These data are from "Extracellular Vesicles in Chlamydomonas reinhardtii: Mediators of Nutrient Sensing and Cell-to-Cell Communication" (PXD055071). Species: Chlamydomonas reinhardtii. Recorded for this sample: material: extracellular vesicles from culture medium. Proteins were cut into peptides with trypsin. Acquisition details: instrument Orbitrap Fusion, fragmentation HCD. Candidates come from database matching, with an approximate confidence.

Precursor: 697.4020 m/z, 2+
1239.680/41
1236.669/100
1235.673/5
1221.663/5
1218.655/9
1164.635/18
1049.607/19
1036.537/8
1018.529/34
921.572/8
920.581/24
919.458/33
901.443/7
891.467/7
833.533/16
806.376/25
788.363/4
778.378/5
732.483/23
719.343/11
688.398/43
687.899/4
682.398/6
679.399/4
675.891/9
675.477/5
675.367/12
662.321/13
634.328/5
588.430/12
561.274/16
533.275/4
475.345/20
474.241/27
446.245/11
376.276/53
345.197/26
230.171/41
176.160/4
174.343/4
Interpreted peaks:
- cleaved tag, 230.171
- b1, 345.197
- y1, 376.276
- a2, 446.245
- b2, 474.241
- y2, 475.345
- a3, 533.275
- b3, 561.274
- y3, 588.430
- a4, 634.328
- b4, 662.321
- p-H2O 2+, 688.398
- b5, 719.343
- y5, 732.483
- a6, 778.378
- b6-H2O, 788.363
- b6, 806.376
- y6, 833.533
- a7, 891.467
- b7-H2O, 901.443
- b7, 919.458
- b8, 1018.529
- y8, 1049.607
Putative peptide: (+229.16)-DESTGSLVK(+229.16) (0.99)
Modified residues: a TMT 6/10/11-plex tag on the N-terminus and a TMT 6/10/11-plex tag on K9 | Precursor error: +2.0 ppm | Matched intensity: 63% | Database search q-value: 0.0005 | From protein: Transmembrane 9 superfamily member (CHLRE_10g439850v5, A8IIL1) | Residues: 141-149 | Order taken from the database: none